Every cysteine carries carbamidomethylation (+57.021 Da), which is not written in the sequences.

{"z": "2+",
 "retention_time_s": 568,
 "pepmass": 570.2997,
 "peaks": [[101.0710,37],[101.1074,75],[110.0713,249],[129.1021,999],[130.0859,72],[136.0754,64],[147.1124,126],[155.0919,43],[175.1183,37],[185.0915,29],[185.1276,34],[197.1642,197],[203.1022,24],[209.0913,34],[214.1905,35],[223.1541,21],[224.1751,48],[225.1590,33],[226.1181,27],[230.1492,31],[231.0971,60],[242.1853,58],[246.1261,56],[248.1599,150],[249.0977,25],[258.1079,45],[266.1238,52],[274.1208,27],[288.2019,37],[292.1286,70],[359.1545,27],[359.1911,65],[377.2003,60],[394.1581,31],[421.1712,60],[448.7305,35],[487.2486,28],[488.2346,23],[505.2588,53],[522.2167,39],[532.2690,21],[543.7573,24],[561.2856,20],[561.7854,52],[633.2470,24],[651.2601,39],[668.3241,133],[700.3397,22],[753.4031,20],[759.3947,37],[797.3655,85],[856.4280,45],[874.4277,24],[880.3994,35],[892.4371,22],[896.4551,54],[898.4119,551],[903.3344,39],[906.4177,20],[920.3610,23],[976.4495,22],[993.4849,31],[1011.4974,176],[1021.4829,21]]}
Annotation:
* 101.07 = immonium Q
* 101.11 = a1
* 129.10 = y1-H2O
* 130.09 = y1-NH3
* 136.08 = immonium Y
* 147.11 = y1
* 203.10 = internal TE-CO
* 214.19 = a2
* 224.18 = b2-H2O
* 225.16 = b2-NH3
* 230.15 = y2-H2O
* 231.10 = internal TE
* 242.19 = b2
* 248.16 = y2
* 258.11 = internal QE
* 292.13 = internal YQ
* 359.15 = internal QET
* 359.19 = y3-H2O
* 377.20 = y3
* 394.16 = internal TEY
* 421.17 = internal EYQ
* 487.25 = y4-H2O
* 488.23 = y4-NH3
* 505.26 = y4
* 522.22 = internal TEYQ
* 561.79 = precursor-NH3²⁺
* 668.32 = y5
* 797.37 = y6
* 874.43 = b7-H2O
* 880.40 = y7-H2O
* 892.44 = b7
* 898.41 = y7
* 976.45 = b8-NH3
* 993.48 = b8
* 1011.50 = y8
Candidates:
- KITEYQETK, 0.99
Molecular formula: C50H82N12O18; Theoretical neutral mass: 1138.5870 Da; Mass error: -1.9 ppm; Intensity explained: 72%; Bond coverage: 8 of 8; Neutral mass: 1138.585 Da; Residues whose order the peaks leave open: none

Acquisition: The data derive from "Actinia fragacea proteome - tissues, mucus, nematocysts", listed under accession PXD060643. Organism(s): Actinia fragacea. The sample: material: nematocysts; extract: SDT buffer protein extract, trypsin digest. Protease for the digest: trypsin. Run on Q Exactive HF.